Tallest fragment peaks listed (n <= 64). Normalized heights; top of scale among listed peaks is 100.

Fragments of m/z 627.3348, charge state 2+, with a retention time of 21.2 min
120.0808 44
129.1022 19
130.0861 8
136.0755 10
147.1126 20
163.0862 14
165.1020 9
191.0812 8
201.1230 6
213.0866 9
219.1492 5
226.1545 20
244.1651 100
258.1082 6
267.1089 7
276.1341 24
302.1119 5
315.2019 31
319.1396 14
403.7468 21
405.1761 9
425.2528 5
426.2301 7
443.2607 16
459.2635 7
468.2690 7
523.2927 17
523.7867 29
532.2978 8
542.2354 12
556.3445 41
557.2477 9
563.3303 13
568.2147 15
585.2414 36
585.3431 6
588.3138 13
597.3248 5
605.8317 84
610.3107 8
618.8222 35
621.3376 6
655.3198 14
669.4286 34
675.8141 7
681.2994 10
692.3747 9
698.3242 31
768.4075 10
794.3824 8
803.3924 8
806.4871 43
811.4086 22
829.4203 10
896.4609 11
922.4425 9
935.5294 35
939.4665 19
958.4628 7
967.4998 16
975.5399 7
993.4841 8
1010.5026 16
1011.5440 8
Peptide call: (carb)-FQEHIIQAPK (confident, 99%)
Calculated mass: 1252.6564 Da
Precursor mass error: -1.1 ppm
Bonds covered: 9 of 9
Taxon: Homo sapiens
Observed mass: 1252.655 Da
Residues the ladder does not order: none
Peak identities:
120.0808 44 imm. F
129.1022 19 y1-H2O
130.0861 8 y1-NH3
136.0755 10 unassigned
147.1126 20 y1
163.0862 14 a1
165.1020 9 unassigned
191.0812 8 b1
201.1230 6 unassigned
213.0866 9 unassigned
219.1492 5 unassigned
226.1545 20 y2-H2O
244.1651 100 y2
258.1082 6 int(QE)
267.1089 7 int(EH)
276.1341 24 unassigned
302.1119 5 b2-NH3
315.2019 31 y3
319.1396 14 b2
403.7468 21 y7(2+)
405.1761 9 unassigned
425.2528 5 y4-H2O
426.2301 7 y4-NH3
443.2607 16 y4
459.2635 7 y8-H2O(2+)
468.2690 7 y8(2+)
523.2927 17 y9-H2O(2+)
523.7867 29 y9-NH3(2+)
532.2978 8 y9(2+)
542.2354 12 unassigned
556.3445 41 y5
557.2477 9 a4
563.3303 13 unassigned
568.2147 15 b4-NH3
585.2414 36 b4
585.3431 6 unassigned
588.3138 13 unassigned
597.3248 5 unassigned
605.8317 84 unassigned
610.3107 8 unassigned
618.8222 35 precursor-NH3(2+)
621.3376 6 unassigned
655.3198 14 unassigned
669.4286 34 y6
675.8141 7 unassigned
681.2994 10 b5-NH3
692.3747 9 unassigned
698.3242 31 b5
768.4075 10 unassigned
794.3824 8 b6-NH3
803.3924 8 unassigned
806.4871 43 y7
811.4086 22 b6
829.4203 10 unassigned
896.4609 11 unassigned
922.4425 9 b7-NH3
935.5294 35 y8
939.4665 19 b7
958.4628 7 unassigned
967.4998 16 unassigned
975.5399 7 unassigned
993.4841 8 b8-NH3
1010.5026 16 b8
1011.5440 8 unassigned

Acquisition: Organism: Homo sapiens. Sample conditions: run type: fraction series; strain: HEK293; material: cells; fraction: 09. The digesting enzyme was trypsin. Method used for fragmentation: HCD.